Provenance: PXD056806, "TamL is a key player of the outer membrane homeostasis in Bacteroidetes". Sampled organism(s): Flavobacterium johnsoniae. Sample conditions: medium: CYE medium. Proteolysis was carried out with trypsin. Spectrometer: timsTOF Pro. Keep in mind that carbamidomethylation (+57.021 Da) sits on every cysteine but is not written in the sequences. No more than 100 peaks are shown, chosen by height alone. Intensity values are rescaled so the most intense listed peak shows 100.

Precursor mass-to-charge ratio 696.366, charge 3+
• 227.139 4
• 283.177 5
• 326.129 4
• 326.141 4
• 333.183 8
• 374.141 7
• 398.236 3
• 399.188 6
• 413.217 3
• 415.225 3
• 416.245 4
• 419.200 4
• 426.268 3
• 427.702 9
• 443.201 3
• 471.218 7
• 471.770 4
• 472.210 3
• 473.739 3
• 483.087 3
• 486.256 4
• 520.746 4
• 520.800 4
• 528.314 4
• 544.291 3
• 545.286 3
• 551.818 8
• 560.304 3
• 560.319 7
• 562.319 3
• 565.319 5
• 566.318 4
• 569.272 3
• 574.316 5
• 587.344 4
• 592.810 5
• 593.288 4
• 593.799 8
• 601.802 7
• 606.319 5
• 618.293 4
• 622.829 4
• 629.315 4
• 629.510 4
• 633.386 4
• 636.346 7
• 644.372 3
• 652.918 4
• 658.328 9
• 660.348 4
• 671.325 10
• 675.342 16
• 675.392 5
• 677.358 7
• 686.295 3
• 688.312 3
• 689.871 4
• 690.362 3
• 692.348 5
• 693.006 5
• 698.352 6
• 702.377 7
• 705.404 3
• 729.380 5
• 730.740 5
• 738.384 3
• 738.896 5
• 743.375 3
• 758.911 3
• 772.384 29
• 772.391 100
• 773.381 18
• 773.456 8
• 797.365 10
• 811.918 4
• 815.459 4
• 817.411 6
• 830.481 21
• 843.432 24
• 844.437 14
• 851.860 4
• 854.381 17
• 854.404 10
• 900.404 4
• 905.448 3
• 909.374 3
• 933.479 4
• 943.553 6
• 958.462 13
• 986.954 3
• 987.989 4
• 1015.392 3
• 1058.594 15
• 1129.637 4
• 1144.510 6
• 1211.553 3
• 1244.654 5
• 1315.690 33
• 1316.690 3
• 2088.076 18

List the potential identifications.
{"KLPSFSIGLDADAPDNISAR": "99%"}

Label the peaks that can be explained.
333.183 (y3), 413.217 (y8-H2O²⁺), 426.268 (b4), 471.218 (y9-NH3²⁺), 520.800 (b10-H2O²⁺), 560.319 (y5), 565.319 (b11²⁺), 622.829 (b12²⁺), 629.315 (y12²⁺), 658.328 (y6-NH3), 675.342 (y6), 690.362 (prec-H2O³⁺), 698.352 (b14-NH3²⁺), 772.391 (y7), 773.456 (b7), 830.481 (b8), 843.432 (y8), 844.437 (y8 M+1), 943.553 (b9), 958.462 (y9), 1058.594 (b10), 1129.637 (b11), 1144.510 (y11), 1244.654 (b12), 1315.690 (b13), 1316.690 (b13 M+1)

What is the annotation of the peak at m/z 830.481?
What appears at m/z 830.481 is b8, namely the first 8 residues (KLPSFSIG), charge 1+.

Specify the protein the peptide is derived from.
asparagine synthase (glutamine-hydrolyzing) (SAMN05444388_1069, A0A1M5PR54), residues 249 to 268.